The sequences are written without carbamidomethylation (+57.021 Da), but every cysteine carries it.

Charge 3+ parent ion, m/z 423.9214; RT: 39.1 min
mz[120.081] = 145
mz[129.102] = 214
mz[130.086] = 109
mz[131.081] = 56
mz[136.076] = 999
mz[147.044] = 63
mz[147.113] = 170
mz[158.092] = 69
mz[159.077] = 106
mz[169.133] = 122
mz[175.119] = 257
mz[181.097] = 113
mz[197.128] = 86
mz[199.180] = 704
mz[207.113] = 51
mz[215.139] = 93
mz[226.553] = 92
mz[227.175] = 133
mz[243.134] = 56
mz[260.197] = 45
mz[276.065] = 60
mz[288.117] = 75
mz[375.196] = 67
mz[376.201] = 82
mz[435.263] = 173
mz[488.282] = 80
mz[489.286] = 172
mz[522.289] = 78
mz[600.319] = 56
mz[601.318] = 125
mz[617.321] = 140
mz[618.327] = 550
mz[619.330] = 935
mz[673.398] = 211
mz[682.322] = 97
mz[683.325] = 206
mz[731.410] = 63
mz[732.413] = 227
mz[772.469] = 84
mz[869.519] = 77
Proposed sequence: NALKVAVQGIEK (0.60); none of these (0.40)
Measured neutral mass: 1268.742 Da
Peak labels:
mz[120.081] = 145 ?
mz[129.102] = 214 y1-H2O
mz[130.086] = 109 y1-NH3
mz[131.081] = 56 ?
mz[136.076] = 999 ?
mz[147.044] = 63 ?
mz[147.113] = 170 y1
mz[158.092] = 69 a2
mz[159.077] = 106 ?
mz[169.133] = 122 ?
mz[175.119] = 257 ?
mz[181.097] = 113 ?
mz[197.128] = 86 ?
mz[199.180] = 704 ?
mz[207.113] = 51 ?
mz[215.139] = 93 ?
mz[226.553] = 92 ?
mz[227.175] = 133 ?
mz[243.134] = 56 ?
mz[260.197] = 45 ?
mz[276.065] = 60 ?
mz[288.117] = 75 ?
mz[375.196] = 67 ?
mz[376.201] = 82 ?
mz[435.263] = 173 ?
mz[488.282] = 80 ?
mz[489.286] = 172 b10-NH3++
mz[522.289] = 78 ?
mz[600.319] = 56 ?
mz[601.318] = 125 ?
mz[617.321] = 140 ?
mz[618.327] = 550 ?
mz[619.330] = 935 ?
mz[673.398] = 211 y6
mz[682.322] = 97 ?
mz[683.325] = 206 ?
mz[731.410] = 63 ?
mz[732.413] = 227 ?
mz[772.469] = 84 ?
mz[869.519] = 77 ?

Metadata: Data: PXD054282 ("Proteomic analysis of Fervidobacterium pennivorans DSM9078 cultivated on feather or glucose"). Sampled organism(s): Fervidobacterium pennivorans DSM 9078. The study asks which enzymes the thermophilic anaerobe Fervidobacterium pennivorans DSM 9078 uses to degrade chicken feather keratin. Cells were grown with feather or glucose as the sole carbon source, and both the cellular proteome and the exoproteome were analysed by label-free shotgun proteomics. Proteins were extracted by bead-beating, briefly run into SDS-PAGE as a single band, alkylated and digested with trypsin. Peptides were analysed on an Orbitrap Exploris 480 in data-dependent mode and quantified by spectral counting. Sample details: strain: DSM 9078; genome: CP003260. Digestion: trypsin. Mass spectrometer used: Orbitrap Exploris 480.